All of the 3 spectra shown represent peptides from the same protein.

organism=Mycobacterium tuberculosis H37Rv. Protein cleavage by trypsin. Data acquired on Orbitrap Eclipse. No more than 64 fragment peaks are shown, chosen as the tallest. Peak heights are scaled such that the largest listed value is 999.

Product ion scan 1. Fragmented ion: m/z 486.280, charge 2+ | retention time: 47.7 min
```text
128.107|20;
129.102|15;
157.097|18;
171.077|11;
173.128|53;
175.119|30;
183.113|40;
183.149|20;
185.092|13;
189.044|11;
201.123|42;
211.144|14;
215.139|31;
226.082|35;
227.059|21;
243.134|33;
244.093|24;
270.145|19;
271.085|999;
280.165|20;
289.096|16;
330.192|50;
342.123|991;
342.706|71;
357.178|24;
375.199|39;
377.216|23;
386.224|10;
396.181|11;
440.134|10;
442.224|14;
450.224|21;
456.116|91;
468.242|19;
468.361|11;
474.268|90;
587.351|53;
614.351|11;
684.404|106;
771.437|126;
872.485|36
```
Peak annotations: 175.119 y1 +R, 375.199 y3 +AE, 474.268 y4 +V, 587.351 y5 +L, 684.404 y6 +P, 342.706 y6^2+, 771.437 y7 +S, 386.224 y7^2+, 872.485 y8 +T, 201.123 b2 +VT, 377.216 y7-H2O^2+, 183.113 b2-H2O, 270.145 b3-H2O, 173.128 a2
Sequences that fit:
1. VTSPLVAER 99%

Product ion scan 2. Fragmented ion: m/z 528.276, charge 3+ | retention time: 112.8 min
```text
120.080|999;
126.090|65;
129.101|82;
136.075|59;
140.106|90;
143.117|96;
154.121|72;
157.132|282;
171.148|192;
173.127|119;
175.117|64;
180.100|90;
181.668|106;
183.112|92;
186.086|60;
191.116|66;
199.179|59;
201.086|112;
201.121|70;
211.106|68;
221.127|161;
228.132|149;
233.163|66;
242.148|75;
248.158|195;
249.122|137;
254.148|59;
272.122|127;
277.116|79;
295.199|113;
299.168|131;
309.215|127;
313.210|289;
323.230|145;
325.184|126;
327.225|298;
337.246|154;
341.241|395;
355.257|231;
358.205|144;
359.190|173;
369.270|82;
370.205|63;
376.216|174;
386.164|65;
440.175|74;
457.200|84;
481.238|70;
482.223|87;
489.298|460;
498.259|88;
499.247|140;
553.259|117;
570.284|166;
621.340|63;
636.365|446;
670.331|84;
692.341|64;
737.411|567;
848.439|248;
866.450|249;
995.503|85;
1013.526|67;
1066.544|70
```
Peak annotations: 248.158 y2 +TK, 376.216 y3 +Q, 489.298 y4 +L, 636.365 y5 +F, 737.411 y6 +T, 866.450 y7 +E, 1013.526 y8 +F, 228.132 b2 +LN, 299.168 b3 +A, 370.205 b4 +A, 499.247 b5 +E, 570.284 b6 +A, 129.101 y1-H2O, 358.205 y3-H2O, 359.190 y3-NH3, 180.100 y3-NH3^2+, 848.439 y7-H2O, 995.503 y8-H2O, 498.259 y8-H2O^2+, 1066.544 y9-H2O, 211.106 b2-NH3, 481.238 b5-H2O, 482.223 b5-NH3, 553.259 b6-NH3, 186.086 NA internal, 201.086 AE internal, 221.127 TF-CO internal, 242.148 LQ internal, 249.122 TF internal, 272.122 AAE internal, 277.116 FE internal, 386.164 NAAE internal, 120.080 immonium F
Sequences that fit:
1. LNAAEAFETFLQTK 99%

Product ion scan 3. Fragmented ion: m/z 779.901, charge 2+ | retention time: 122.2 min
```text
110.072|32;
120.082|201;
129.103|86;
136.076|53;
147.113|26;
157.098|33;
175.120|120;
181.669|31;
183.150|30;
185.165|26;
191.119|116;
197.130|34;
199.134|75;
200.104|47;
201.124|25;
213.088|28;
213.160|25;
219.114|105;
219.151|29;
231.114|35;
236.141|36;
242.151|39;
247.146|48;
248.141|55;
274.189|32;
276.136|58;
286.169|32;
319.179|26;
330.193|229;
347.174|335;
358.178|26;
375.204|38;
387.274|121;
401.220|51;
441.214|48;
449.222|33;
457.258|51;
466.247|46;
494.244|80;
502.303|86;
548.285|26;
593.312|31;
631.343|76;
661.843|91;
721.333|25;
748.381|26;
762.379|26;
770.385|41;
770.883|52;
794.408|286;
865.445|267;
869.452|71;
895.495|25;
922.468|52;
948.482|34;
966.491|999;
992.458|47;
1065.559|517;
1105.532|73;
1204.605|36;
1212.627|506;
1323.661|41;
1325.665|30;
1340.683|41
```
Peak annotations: 175.120 y1 +R, 274.189 y2 +V, 387.274 y3 +I, 502.303 y4 +D, 631.343 y5 +E, 794.408 y6 +Y, 865.445 y7 +A, 966.491 y8 +T, 1065.559 y9 +V, 1212.627 y10 +F, 1340.683 y11 +Q, 219.114 b2 +FA, 347.174 b3 +Q, 494.244 b4 +F, 593.312 b5 +V, 948.482 y8-H2O, 1323.661 y11-NH3, 661.843 y11-H2O^2+, 748.381 b7-NH3, 191.119 a2, 319.179 a3, 466.247 a4, 185.165 IV-CO internal, 200.104 AQ internal, 201.124 VT internal, 213.160 IV internal, 219.151 FV-CO internal, 247.146 FV internal, 248.141 QF-CO internal, 276.136 QF internal, 375.204 QFV internal, 120.082 immonium F, 136.076 immonium Y
Sequences that fit:
1. FAQFVTAYEDIVR 99%
Probably mixed in: GALLVLDEVQTGMGR (2+, m/z 779.92): 242.151 b3, 992.458 y9, 1105.532 y10, 1204.605 y11

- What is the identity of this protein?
  Multifunctional 2-oxoglutarate metabolism enzyme (kgd, P9WIS5).

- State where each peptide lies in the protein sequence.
  VTSPLVAER (55-63), FAQFVTAYEDIVR (226-238), LNAAEAFETFLQTK (488-501).

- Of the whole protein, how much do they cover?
  The coverage comes to 36 of 1231 residues, or 3%.